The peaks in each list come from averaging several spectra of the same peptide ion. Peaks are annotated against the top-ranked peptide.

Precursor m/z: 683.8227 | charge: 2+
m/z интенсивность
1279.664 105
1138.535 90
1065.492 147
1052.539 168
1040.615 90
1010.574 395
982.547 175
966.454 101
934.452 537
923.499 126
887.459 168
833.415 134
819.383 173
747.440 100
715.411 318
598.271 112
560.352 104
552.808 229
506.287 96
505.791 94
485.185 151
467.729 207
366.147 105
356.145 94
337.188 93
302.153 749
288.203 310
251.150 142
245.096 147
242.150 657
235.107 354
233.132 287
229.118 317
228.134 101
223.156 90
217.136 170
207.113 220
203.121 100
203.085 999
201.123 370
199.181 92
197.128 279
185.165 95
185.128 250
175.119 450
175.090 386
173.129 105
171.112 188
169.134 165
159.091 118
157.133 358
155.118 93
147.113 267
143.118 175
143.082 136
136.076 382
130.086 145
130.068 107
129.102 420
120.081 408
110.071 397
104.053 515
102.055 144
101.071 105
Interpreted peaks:
mz,ion
102.055,Imm-E
104.053,Imm-M
129.102,y1-H2O
130.086,y1-NH3
147.113,y1
159.091,Imm-W
175.090,a2
203.085,b2
302.153,b3
337.188,y2
356.145,internal-PEE
467.729,y7 2+
485.185,internal-PEEE
598.271,internal-PEEEL
819.383,y6-H2O
934.452,y7
1065.492,y8
Likeliest peptide: MAVMPEEELW[Trp->Kynurenin]K
Conf.: very high, 99%
Calculated mass: 1365.6309 Da
Explained intensity: 35%
Source protein: Magnesium-transporting ATPase, P-type 1 (mgtA, P0ABB8)
Position in protein: 45-55
Stretches of unproven order: M1-A2, P5-L9

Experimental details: Taxon: Escherichia coli. Acquired with HCD fragmentation.